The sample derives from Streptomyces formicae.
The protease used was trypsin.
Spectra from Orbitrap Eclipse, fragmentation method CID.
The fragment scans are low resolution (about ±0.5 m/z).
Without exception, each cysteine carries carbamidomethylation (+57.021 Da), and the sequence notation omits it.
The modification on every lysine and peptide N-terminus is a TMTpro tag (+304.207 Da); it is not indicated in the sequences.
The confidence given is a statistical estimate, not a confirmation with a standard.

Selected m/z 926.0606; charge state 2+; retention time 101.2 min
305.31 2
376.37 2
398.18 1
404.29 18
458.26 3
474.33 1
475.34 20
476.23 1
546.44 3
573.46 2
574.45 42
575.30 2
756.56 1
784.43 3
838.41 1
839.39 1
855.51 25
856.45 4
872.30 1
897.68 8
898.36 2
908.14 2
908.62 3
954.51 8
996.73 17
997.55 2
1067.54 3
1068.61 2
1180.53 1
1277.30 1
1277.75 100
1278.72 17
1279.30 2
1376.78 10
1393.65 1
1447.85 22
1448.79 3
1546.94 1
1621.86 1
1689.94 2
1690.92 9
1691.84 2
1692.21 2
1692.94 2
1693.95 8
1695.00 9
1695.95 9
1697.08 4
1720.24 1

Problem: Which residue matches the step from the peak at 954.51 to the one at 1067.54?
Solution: Gap: 113.03 | Match: leucine or isoleucine (L/I) | Residue mass: 113.08

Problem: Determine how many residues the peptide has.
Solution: Residue count: 14.

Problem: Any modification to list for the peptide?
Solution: No modification to report.

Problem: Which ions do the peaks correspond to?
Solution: y4 = 458.26 | y7 = 855.51 | y8 = 954.51 | y9 = 1067.54 | y11 = 1277.75 | y12 = 1376.78 | y13 = 1447.85 | b1 = 404.29 | b2 = 475.34 | b3 = 574.45 | b5 = 784.43 | b6 = 897.68 | b7 = 996.73 | a1 = 376.37 | a3 = 546.44 | b2 isotope = 476.23 | b3 isotope = 575.30 | y7 isotope = 856.45 | b7 isotope = 997.55 | y9 isotope = 1068.61 | y11 isotope = 1278.72 | y13 isotope = 1448.79

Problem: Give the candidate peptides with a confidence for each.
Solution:
- VAVPLLVPWNPSVR (99%)

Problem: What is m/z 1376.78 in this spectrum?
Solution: It is y12 at m/z 1376.78: the last 12 residues (VPLLVPWNPSVR), charge 1+.

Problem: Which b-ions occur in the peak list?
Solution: b1, b2, b3, b5, b6 and b7.

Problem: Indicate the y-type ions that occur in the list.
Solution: y4, y7, y8, y9, y11, y12 and y13.

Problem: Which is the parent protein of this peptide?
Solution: Putative transferase (KY5_0157c, A0A291Q0Z8), residues 55 to 68.